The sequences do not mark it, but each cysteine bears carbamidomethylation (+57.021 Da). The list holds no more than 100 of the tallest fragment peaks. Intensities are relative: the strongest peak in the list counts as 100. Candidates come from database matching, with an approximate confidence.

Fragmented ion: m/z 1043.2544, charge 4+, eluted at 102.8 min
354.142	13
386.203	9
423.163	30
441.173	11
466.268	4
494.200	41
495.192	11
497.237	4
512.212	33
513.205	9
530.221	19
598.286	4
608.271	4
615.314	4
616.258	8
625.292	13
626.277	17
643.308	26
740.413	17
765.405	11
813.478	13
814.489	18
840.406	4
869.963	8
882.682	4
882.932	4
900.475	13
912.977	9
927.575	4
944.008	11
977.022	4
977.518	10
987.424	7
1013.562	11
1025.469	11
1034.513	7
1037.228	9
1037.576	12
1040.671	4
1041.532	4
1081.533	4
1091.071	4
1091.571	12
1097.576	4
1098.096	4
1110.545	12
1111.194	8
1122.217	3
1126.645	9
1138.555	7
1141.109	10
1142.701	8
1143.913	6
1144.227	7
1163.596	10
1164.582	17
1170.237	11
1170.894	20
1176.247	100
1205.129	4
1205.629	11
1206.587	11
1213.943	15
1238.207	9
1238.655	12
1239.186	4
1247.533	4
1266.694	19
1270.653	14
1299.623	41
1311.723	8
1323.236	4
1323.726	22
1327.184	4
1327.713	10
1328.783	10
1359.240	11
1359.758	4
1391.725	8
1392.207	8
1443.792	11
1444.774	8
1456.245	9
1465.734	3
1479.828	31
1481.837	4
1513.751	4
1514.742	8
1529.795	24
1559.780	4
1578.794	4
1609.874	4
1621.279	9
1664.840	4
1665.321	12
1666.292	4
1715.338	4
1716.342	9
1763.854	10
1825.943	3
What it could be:
#1 EQNSALPTSSQDEELMEVVEKSEEPAGQILSHLSSELK as its M+1 isotope: 85%
Modifications: none; Formula: C175H286N46O69S; Theoretical neutral mass: 4168.0005 Da; Share of listed intensity explained: 44%; Bonds covered: 20 of 37; Species: Homo sapiens
Annotation: 354.142 is b3-H2O | 386.203 is int. NSAL | 441.173 is b4-H2O | 512.212 is b5-H2O | 530.221 is b5 | 615.314 is a6 | 616.258 is int. PTSSQD | 625.292 is b6-H2O | 626.277 is b6-NH3 | 643.308 is b6 | 740.413 is y14++ | 900.475 is y8 | 912.977 is y17++ | 977.022 is y18++ | 977.518 is y18++ iso1 | 1013.562 is y9 | 1041.532 is y19++ | 1091.071 is y20++ | 1091.571 is y20++ iso1 | 1126.645 is y10 | 1143.913 is y31+++ | 1176.247 is y32+++ | 1205.129 is y22++ | 1205.629 is y22++ iso1 | 1213.943 is y33+++ | 1270.653 is y23++ | 1311.723 is y12 | 1327.184 is y24++ | 1391.725 is y25++ | 1456.245 is y26++ | 1479.828 is y14 | 1513.751 is y27++ | 1621.279 is y29++ | 1664.840 is y30++ | 1715.338 is y31++ | 1763.854 is y32++

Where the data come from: Derived from Homo sapiens. Experimental condition: material: lung tissue; clinical group: lung adenocarcinoma tumor; method: nanoLC-MS/MS, Q Exactive Plus, data-dependent, label-free. Peptides were generated by digestion with trypsin. Fragmentation method: HCD.